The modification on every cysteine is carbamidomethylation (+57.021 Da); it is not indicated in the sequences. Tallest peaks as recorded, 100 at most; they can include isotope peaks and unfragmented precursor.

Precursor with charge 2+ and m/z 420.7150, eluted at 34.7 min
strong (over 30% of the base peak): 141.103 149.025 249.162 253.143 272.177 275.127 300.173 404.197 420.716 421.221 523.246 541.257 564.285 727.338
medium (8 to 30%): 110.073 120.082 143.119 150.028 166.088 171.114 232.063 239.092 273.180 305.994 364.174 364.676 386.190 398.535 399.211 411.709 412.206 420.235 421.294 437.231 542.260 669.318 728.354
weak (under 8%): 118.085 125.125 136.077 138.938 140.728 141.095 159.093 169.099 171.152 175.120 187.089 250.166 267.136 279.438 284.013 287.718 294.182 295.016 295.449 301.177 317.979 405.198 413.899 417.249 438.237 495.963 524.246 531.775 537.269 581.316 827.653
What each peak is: 166.09 y1 +F, 267.14 y2 +T, 404.20 y3 +H, 541.26 y4 +H, 727.34 y5 +W, 364.17 y5++, 300.17 b2 +IW, 437.23 b3 +H, 386.19 y3-H2O, 523.25 y4-H2O, 272.18 a2, 411.71 parent-H2O++, 420.72 parent++, 110.07 imm H, 120.08 imm F, 159.09 imm W, 273.18 a2 isotope, 301.18 b2 isotope, 364.68 y5++ isotope, 405.20 y3 isotope, 412.21 parent-H2O++ isotope, 421.22 parent++ isotope, 438.24 b3 isotope, 524.25 y4-H2O isotope, 542.26 y4 isotope
Suggested sequence: IWHHTF
Confidence: 0.95
Theoretical neutral mass: 839.4079 Da; Order taken from the database: none

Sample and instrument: In terms of species, the sample is from Homo sapiens. Tandem mass spectra were obtained by HCD.